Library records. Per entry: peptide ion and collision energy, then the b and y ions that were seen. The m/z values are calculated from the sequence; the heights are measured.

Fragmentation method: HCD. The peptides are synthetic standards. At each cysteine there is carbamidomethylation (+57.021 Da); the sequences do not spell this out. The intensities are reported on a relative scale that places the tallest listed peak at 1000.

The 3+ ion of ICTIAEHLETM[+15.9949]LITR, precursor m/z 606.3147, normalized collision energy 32
175.119 / 100 [y1]
274.122 / 400 [b2]
276.167 / 110 [y2]
375.170 / 130 [b3]
375.713 / 10 [y6++]
389.251 / 90 [y3]
413.200 / 50 [b7++]
502.335 / 110 [y4]
534.263 / 50 [b9++]
565.305 / 480 [y9++]
629.827 / 90 [y10++]
649.370 / 60 [y5]
665.345 / 600 [y11++]
721.887 / 370 [y12++]
750.418 / 240 [y6]
772.411 / 1000 [y13++]
825.392 / 60 [b7]
852.426 / 860 [y14++]
879.460 / 420 [y7]
992.544 / 400 [y8]
1129.603 / 230 [y9]
1258.646 / 100 [y10]
1329.683 / 130 [y11]

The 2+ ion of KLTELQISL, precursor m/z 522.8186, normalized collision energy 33
132.102 / 460 [y1]
219.134 / 1000 [y2]
242.186 / 50 [b2]
293.184 / 30 [b5++]
332.218 / 50 [y3]
343.234 / 50 [b3]
357.213 / 80 [b6++]
457.271 / 90 [b8++]
472.277 / 120 [b4]
585.361 / 280 [b5]
713.419 / 500 [b6]
826.503 / 210 [b7]
913.535 / 50 [b8]

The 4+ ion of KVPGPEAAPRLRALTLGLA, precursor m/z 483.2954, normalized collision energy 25
203.139 / 50 [y2]
228.171 / 150 [b2]
304.674 / 20 [b6++]
340.192 / 10 [b7++]
382.245 / 90 [b4]
516.979 / 40 [y15+++]
519.979 / 20 [b15+++]
557.674 / 40 [b16+++]
568.337 / 90 [y17+++]
576.681 / 780 [b17+++]
590.880 / 70 [y11++]
614.375 / 1000 [b18+++]
626.398 / 40 [y12++]
661.917 / 180 [y13++]
726.438 / 60 [y14++]

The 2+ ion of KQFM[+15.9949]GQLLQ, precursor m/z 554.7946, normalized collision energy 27
147.076 / 1000 [y1]
260.160 / 310 [y2]
368.676 / 110 [b6++]
373.245 / 30 [y3]
404.229 / 30 [b3]
425.218 / 100 [b7++]
551.265 / 50 [b4]
608.286 / 30 [b5]
736.345 / 270 [b6]
849.429 / 680 [b7]
962.513 / 630 [b8]

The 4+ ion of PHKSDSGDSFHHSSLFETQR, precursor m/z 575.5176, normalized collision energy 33
175.119 / 300 [y1]
235.119 / 590 [b2]
283.140 / 110 [b5++]
303.178 / 100 [y2]
340.672 / 100 [y5++]
355.167 / 30 [b7++]
363.214 / 40 [b3]
404.225 / 740 [y3]
412.680 / 120 [b8++]
444.862 / 40 [b12+++]
450.246 / 30 [b4]
473.873 / 100 [b13+++]
502.883 / 150 [b14+++]
533.268 / 1000 [y4]
552.775 / 200 [y9++]
565.273 / 40 [b5]
598.260 / 160 [b11++]
621.305 / 100 [y10++]
666.789 / 100 [b12++]
680.336 / 950 [y5]
688.984 / 100 [y18+++]
710.305 / 90 [b13++]
734.670 / 150 [y19+++]
738.355 / 90 [y12++]
753.821 / 210 [b14++]
793.420 / 180 [y6]
795.868 / 50 [y13++]
810.363 / 180 [b15++]
824.353 / 210 [b8]
867.895 / 120 [y15++]
880.452 / 290 [y7]
883.898 / 40 [b16++]
967.484 / 500 [y8]
968.925 / 90 [y17++]
1058.454 / 40 [b10]
1104.543 / 140 [y9]

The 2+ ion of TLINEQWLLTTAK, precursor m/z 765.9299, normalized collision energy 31
147.113 / 60 [y1]
215.139 / 1000 [b2]
218.150 / 90 [y2]
319.198 / 160 [y3]
328.223 / 100 [b3]
420.245 / 350 [y4]
442.266 / 40 [b4]
533.329 / 260 [y5]
571.309 / 50 [b5]
602.322 / 20 [y10++]
646.413 / 200 [y6]
658.864 / 20 [y11++]
699.367 / 10 [b6]
832.493 / 250 [y7]
885.446 / 20 [b7]
960.551 / 170 [y8]
998.531 / 10 [b8]
1089.594 / 160 [y9]
1203.637 / 400 [y10]
1316.721 / 170 [y11]

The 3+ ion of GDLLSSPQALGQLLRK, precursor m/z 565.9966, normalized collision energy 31
147.113 / 10 [y1]
173.056 / 50 [b2]
286.140 / 330 [b3]
303.214 / 40 [y2]
399.224 / 30 [b4]
416.298 / 40 [y3]
449.795 / 10 [y8++]
486.256 / 20 [b5]
513.825 / 40 [y9++]
529.382 / 40 [y4]
562.351 / 1000 [y10++]
605.867 / 300 [y11++]
649.383 / 980 [y12++]
657.441 / 40 [y5]
705.925 / 490 [y13++]
714.462 / 320 [y6]
762.467 / 60 [y14++]
827.546 / 170 [y7]
898.583 / 200 [y8]
1026.642 / 60 [y9]
1123.695 / 70 [y10]
1210.727 / 10 [y11]